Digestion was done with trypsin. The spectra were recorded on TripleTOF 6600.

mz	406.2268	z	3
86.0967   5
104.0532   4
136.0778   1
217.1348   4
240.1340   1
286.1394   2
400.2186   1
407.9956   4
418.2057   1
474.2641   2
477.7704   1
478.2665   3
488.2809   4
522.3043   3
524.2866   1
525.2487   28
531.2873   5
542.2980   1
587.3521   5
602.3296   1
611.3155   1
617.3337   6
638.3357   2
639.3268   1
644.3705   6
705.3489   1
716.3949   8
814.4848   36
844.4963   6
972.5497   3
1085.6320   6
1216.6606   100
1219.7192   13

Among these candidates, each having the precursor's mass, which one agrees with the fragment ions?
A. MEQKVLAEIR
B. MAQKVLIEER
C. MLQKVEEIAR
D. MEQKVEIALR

C

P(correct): 0.99
Marked peaks:
| m/z | ion |
|---|---|
| 716.3949 | y6 |
| 1085.6320 | y9 |
| 617.3337 | y5 |
| 844.4963 | y7 |
| 86.0967 | imm. L/I |
| 217.1348 | a2 |
| 104.0532 | imm. M |
| 488.2809 | y4 |
| 478.2665 | y8-NH3++ |
| 972.5497 | y8 |
| 477.7704 | y8-H2O++ |
| 400.2186 | precursor-H2O+++ |